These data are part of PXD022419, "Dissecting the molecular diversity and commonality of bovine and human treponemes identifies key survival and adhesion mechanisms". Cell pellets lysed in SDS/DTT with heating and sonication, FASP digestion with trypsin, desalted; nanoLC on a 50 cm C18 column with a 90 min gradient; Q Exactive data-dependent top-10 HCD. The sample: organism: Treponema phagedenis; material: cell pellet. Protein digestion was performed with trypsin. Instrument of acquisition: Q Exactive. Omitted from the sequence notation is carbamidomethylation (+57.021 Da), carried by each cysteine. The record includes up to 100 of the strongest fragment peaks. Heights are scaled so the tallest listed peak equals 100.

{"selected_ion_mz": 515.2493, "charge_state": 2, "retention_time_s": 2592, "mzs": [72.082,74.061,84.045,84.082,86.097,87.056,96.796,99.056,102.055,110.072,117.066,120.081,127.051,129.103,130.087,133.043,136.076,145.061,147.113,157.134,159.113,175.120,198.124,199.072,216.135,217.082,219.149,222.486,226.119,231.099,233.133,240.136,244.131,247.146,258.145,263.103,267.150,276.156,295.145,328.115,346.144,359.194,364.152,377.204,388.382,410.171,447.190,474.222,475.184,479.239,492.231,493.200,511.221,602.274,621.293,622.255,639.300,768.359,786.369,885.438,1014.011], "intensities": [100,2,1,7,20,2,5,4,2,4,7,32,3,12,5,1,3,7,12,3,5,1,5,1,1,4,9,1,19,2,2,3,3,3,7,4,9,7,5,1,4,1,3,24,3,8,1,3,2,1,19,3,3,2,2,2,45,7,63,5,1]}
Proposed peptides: {"GSVFFDTEK": "99%"}
Modified residues: none
Calculated mass: 1028.4815 Da
Precursor mass error: +2.5 ppm
Share of listed intensity explained: 85%
Backbone bonds with an ion: 7 of 8
Precursor neutral mass: 1028.484 Da
Order not fixed by the main ion series: G1-S2
Identified fragments:
147.113 y1
276.156 y2
377.204 y3
492.231 y4
639.300 y5
786.369 y6
885.438 y7
145.061 b2
244.131 b3
129.103 y1-H2O
130.087 y1-NH3
258.145 y2-H2O
359.194 y3-H2O
474.222 y4-H2O
621.293 y5-H2O
768.359 y6-H2O
127.051 b2-H2O
226.119 b3-H2O
117.066 a2
216.135 a3
199.072 int. DT-H2O
217.082 int. DT
219.149 int. VF-CO
231.099 int. TE
247.146 int. VF
263.103 int. FD
267.150 int. FF-CO
295.145 int. FF
364.152 int. FDT
410.171 int. FFD
511.221 int. FFDT
72.082 imm V
74.061 imm T
84.045 imm E-H2O
84.082 imm K-NH3
102.055 imm E
120.081 imm F